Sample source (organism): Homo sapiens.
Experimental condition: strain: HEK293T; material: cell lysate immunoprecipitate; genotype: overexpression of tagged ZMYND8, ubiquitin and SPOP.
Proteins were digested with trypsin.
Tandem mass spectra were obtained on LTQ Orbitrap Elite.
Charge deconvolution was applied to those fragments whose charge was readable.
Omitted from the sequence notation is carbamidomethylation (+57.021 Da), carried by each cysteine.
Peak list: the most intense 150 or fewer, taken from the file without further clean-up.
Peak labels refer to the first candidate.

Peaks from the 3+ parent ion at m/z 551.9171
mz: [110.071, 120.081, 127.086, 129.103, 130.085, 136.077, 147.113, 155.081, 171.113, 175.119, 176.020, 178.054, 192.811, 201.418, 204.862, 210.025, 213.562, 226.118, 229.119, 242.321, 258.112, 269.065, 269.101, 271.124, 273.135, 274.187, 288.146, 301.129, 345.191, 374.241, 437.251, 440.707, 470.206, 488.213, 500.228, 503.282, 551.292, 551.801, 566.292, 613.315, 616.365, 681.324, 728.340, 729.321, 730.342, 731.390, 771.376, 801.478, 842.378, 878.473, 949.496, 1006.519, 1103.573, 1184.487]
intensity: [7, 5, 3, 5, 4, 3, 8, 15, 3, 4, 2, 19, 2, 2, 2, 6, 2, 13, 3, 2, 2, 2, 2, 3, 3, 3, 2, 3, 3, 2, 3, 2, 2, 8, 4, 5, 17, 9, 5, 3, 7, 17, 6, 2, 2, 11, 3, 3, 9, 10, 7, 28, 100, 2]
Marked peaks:
mz,ion
175.119,y1 +R
274.187,y2 +V
437.251,y3 +Y
566.292,y4 +E
681.324,y5 +D
288.146,b2 +MR
500.228,b4 +PD
613.315,b5 +I
728.340,b6 +D
842.378,b7 +N
271.124,b2-NH3
136.077,immonium Y
Candidates, best first: {"MRPDIDNMDEYVR": "very high, 99%"}
Elemental formula: C68H108N20O24S2
Calculated mass: 1652.7287 Da
Protein: Splicing factor 3B subunit 1 (SF3B1, O75533)
Residues: 613-625
Organism: Homo sapiens
Precursor neutral mass: 1652.729 Da
Cleavage: one end was not made by the enzyme